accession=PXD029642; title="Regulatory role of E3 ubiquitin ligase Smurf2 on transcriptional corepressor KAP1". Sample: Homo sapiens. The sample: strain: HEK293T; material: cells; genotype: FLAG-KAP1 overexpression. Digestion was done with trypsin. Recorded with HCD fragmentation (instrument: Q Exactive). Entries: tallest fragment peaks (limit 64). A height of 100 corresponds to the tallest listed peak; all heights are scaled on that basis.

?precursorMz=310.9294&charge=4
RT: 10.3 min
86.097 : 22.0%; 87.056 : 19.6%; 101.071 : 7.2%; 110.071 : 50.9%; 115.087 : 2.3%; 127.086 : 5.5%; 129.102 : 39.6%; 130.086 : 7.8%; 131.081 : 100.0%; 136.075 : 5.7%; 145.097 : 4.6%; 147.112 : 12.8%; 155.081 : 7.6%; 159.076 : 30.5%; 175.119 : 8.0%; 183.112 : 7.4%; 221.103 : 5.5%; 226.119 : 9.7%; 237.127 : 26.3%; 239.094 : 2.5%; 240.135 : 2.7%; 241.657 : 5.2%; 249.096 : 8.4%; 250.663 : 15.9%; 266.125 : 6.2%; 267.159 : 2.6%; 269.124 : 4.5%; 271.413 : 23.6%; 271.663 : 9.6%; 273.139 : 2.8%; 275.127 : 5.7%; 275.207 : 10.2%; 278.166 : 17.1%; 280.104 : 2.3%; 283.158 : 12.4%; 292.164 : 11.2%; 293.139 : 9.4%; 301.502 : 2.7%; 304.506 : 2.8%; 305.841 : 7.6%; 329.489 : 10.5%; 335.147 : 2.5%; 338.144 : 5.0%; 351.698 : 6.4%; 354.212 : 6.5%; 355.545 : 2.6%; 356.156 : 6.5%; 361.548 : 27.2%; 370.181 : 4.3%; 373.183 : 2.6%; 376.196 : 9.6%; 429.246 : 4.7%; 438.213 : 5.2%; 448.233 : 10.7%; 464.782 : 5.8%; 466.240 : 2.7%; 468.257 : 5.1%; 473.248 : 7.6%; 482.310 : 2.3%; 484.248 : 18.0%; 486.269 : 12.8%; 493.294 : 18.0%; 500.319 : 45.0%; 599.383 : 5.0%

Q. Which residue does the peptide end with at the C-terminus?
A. Lysine [K].

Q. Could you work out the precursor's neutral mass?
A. With 1.00728 as the proton mass, (m/z − 1.00728) × 4 = 1239.688 Da.

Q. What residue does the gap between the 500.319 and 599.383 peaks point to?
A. Gap: 99.064 | Match: valine (V) | Residue mass: 99.068

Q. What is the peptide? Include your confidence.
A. SAPGGGSKVPQKK
Estimated confidence: high

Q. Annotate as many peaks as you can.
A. 101.071 = imm. Q, 129.102 = y1-H2O, 130.086 = y1-NH3, 131.081 = a2, 147.112 = y1, 159.076 = b2, 226.119 = int. APG, 250.663 = y4++, 269.124 = int. PGGG, 271.413 = y11++++, 271.663 = y11++++ 13C, 275.207 = y2, 354.212 = int. PQK, 356.156 = int. PGGGS, 361.548 = y11+++, 464.782 = y9++, 482.310 = y4-H2O, 484.248 = int. PGGGSK, 493.294 = y10++, 500.319 = y4, 599.383 = y5